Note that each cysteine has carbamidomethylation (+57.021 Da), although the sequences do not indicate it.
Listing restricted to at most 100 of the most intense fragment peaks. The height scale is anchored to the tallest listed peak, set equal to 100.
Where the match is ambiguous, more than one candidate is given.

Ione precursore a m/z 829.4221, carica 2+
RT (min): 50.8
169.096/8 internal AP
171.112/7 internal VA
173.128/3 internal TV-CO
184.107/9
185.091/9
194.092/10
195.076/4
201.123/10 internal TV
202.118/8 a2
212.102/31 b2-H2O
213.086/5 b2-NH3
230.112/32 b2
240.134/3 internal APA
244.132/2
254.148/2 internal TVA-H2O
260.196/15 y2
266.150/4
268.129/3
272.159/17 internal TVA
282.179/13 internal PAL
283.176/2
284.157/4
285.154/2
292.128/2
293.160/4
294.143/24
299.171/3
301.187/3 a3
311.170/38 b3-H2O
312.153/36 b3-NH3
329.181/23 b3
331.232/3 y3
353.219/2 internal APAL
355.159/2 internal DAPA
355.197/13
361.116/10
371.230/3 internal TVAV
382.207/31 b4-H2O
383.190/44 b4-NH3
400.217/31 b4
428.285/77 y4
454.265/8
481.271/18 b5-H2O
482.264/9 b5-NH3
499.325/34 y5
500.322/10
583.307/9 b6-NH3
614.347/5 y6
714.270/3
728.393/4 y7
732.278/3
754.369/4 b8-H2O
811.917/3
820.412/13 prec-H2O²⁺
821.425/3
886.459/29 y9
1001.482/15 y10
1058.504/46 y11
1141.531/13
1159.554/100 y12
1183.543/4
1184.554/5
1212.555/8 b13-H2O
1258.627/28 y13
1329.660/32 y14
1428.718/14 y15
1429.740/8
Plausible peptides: {"QTVAVTGDGTNDAPALK": "almost certain, 99%"}
Chemical formula: C69H116N20O27
Calculated mass: 1656.8319 Da
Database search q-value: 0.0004
Observed mass: 1656.830 Da
Order taken from the database: Q1-T2, G9-T10, L16-K17

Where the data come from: Enzyme used for proteolysis: trypsin. The mass spectrometer was Q Exactive.